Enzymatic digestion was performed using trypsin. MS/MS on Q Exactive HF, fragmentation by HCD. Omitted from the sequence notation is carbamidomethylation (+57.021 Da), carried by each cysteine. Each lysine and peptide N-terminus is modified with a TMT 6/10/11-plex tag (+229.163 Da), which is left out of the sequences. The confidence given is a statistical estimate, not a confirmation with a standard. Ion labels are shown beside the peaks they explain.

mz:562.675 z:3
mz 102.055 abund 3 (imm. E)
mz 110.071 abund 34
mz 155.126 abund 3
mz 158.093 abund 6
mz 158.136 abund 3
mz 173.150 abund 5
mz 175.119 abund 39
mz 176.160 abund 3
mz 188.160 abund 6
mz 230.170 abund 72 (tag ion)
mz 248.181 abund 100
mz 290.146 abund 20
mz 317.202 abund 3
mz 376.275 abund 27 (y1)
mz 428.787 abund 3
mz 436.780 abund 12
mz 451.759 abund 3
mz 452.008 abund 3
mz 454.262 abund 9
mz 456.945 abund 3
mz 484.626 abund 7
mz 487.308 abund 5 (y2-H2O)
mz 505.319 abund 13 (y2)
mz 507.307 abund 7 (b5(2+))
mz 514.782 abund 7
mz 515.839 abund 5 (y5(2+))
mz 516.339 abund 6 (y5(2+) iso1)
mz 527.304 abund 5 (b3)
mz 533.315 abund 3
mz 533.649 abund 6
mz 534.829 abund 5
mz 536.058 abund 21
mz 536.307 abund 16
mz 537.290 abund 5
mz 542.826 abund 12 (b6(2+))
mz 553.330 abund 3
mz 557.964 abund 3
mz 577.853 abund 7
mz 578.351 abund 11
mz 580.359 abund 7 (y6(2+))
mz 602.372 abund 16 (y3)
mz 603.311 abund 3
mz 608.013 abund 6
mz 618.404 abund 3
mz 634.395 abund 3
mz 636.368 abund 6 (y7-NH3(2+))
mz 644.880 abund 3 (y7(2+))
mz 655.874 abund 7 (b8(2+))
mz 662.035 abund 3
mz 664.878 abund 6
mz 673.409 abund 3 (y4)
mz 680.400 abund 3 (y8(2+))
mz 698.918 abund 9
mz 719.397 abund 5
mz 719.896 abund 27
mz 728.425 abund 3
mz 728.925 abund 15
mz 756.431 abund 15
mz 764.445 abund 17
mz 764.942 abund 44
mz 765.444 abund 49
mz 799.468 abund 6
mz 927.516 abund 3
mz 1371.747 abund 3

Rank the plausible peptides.
PAEEKAPEK
ID confidence: very high, 99%

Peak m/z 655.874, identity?
That's b8(2+) at m/z 655.874, in other words the first 8 residues (PAEEKAPE), charge 2+.

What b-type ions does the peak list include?
b3, b5, b6 and b8.

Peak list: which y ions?
y1, y2, y3, y4, y5, y6, y7 and y8.

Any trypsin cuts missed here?
Missed cleavages: 1; C-terminal to K5.